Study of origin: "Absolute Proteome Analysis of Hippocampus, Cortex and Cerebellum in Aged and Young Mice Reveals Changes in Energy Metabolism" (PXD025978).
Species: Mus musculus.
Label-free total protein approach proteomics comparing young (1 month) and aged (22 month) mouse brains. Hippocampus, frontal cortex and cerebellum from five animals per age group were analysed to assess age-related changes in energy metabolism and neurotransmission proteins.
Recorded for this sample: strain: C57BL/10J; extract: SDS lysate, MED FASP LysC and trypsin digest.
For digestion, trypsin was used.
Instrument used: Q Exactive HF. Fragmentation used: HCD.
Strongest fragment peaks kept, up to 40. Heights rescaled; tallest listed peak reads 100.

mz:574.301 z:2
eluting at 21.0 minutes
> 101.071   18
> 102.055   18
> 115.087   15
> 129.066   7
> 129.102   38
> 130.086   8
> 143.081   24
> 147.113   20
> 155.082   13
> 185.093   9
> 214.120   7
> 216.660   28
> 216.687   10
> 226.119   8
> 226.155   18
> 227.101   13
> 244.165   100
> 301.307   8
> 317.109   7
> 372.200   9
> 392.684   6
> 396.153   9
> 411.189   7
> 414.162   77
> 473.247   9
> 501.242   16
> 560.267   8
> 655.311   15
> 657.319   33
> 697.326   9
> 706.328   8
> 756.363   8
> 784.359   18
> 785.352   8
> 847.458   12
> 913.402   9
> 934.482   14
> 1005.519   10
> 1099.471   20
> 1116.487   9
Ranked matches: {"AAASSEQSVAVK": "85%", "something unlisted": "15%"}
Formula: C47H82N14O19
Theoretical neutral mass: 1146.5881 Da
Bonds covered: 4 of 11
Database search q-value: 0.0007
Protein's organism: Mus musculus
Observed mass: 1146.587 Da
Peak assignments: 101.071 (Imm-Q), 102.055 (Imm-E), 115.087 (a(2)), 129.102 (y(1)-H2O), 130.086 (y(1)-NH3), 143.081 (b(2)), 147.113 (y(1)), 214.120 (b(3)), 372.200 (y(7)-NH3++), 847.458 (y(8)), 934.482 (y(9)), 1005.519 (y(10))